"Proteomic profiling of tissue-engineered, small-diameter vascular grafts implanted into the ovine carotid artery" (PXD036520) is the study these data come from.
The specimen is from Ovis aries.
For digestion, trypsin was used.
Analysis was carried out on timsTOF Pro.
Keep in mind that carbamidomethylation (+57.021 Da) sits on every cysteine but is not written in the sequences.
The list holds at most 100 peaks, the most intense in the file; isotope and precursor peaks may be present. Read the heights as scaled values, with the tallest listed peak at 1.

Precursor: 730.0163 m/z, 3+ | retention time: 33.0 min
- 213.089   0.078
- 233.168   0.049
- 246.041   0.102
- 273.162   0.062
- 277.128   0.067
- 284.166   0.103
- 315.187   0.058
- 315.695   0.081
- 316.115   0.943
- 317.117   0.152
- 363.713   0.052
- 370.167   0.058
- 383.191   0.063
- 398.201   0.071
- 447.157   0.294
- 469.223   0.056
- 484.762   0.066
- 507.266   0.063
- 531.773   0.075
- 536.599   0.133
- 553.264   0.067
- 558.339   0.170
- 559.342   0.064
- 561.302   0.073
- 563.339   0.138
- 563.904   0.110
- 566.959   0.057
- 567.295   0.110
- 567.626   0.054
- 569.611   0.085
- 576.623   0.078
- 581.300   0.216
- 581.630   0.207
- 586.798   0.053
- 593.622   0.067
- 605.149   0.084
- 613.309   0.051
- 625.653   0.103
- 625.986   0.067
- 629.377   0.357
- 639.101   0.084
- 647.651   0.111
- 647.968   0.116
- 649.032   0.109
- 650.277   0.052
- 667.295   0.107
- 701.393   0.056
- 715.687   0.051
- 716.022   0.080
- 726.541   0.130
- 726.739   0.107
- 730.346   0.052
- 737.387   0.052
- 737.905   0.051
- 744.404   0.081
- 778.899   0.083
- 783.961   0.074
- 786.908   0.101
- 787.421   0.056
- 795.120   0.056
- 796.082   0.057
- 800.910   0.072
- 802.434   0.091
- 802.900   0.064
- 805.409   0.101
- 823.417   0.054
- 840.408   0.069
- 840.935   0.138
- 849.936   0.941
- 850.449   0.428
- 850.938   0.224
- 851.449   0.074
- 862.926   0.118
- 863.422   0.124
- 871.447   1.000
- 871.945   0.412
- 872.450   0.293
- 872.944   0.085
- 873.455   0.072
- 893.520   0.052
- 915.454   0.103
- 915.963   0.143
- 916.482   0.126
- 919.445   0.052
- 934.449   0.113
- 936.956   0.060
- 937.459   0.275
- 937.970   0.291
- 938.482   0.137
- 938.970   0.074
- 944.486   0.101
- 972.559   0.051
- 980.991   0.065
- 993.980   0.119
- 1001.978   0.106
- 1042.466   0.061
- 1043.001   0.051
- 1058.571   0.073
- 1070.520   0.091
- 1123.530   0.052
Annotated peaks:
y5++ 315.187
b3 316.115
b3 isotope 317.117
b4 447.157
y4 558.339
y4 isotope 559.342
y10++ 586.798
y5 629.377
y6 744.404
y13-NH3++ 778.899
y15-NH3++ 862.926
y15-NH3++ isotope 863.422
y15++ 871.447
y15++ isotope 871.945
y15++ 2nd isotope 872.450
y15++ 3rd isotope 872.944
y16++ 936.956
y8 944.486
Likeliest peptide: DAEMPATEK[+43.0058]DLAEDAPWKK
Chance of being right: 30%
Not ruled out: none
Precursor neutral mass: 2187.027 Da